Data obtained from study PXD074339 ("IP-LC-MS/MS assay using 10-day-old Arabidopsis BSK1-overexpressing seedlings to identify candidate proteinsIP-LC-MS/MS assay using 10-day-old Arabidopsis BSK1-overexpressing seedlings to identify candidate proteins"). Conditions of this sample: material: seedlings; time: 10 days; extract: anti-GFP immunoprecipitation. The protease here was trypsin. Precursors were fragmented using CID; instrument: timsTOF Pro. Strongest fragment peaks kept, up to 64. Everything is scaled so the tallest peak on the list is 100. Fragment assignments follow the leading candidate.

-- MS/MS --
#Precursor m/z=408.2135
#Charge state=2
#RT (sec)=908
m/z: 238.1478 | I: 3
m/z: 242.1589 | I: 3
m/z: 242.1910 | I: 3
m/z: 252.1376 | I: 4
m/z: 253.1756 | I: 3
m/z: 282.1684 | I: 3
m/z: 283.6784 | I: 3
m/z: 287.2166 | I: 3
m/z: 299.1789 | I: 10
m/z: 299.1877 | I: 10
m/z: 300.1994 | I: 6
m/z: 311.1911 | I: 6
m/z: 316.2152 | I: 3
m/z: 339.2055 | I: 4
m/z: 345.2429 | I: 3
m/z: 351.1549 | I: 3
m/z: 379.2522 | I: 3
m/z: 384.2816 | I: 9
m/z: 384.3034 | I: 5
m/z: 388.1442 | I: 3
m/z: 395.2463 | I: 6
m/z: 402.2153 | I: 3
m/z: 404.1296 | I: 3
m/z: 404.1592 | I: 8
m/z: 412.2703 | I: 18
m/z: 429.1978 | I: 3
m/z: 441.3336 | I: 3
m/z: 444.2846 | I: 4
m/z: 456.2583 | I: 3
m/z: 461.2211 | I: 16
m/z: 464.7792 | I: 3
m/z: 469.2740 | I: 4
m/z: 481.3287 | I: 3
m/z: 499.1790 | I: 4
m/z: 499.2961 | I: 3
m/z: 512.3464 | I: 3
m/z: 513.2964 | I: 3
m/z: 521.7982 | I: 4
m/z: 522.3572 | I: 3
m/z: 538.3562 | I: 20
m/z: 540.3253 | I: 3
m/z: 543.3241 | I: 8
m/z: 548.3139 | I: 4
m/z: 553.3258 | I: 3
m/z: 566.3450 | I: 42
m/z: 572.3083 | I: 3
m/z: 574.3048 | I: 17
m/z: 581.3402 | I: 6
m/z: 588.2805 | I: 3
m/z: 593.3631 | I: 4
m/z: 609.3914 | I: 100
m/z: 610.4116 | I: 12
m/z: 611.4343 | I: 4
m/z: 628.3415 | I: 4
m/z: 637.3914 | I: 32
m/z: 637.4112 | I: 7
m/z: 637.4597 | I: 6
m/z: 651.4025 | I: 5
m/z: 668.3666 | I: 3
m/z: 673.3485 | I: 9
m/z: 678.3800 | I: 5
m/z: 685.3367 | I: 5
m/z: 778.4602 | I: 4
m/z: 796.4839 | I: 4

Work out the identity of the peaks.
b6^2+ at 283.6784; b3 at 299.1789; b4-17 at 395.2463; y4 at 404.1592; b4 at 412.2703; b6 at 566.3450; a7 at 609.3914; b7 at 637.3914; y6 at 673.3485

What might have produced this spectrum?
  AARLPGAC[Carbamidomethyl] | strong

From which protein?
Non-specific lipid-transfer protein 5 (LTP5, Q9XFS7), residues 93 to 100.

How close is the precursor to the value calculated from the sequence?
Error +0.6 ppm vs. calculated m/z 408.2133.